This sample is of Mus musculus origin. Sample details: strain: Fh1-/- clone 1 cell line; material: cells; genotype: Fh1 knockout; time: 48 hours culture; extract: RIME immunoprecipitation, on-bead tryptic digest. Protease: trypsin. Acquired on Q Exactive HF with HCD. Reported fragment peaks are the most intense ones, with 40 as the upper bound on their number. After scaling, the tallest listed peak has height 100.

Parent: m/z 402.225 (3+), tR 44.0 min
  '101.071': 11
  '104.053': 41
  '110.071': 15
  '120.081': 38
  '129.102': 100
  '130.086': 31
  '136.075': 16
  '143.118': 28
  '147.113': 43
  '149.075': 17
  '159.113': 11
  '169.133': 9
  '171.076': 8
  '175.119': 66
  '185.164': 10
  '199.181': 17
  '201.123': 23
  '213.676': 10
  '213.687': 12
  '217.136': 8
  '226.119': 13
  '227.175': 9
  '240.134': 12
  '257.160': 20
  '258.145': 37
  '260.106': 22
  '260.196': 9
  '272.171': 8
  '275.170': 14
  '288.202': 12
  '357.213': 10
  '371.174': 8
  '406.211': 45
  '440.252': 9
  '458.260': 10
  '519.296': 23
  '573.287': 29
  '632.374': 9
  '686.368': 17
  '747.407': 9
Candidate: TDKLDLLMQK
Match confidence: 99%
Chemical formula: C52H93N13O17S; Backbone bonds with an ion: 6 of 9; Protein match: ATP-dependent RNA helicase DDX24 (Ddx24, Q9ESV0); Position in protein: 532-541; Organism: Mus musculus
Ions assigned:
147.113	y1
275.170	y2
406.211	y3
519.296	y4
632.374	y5
747.407	y6
458.260	b4
573.287	b5
686.368	b6
129.102	y1-H2O
130.086	y1-NH3
257.160	y2-H2O
258.145	y2-NH3
440.252	b4-H2O
357.213	internal DKL
101.071	immonium Q
104.053	immonium M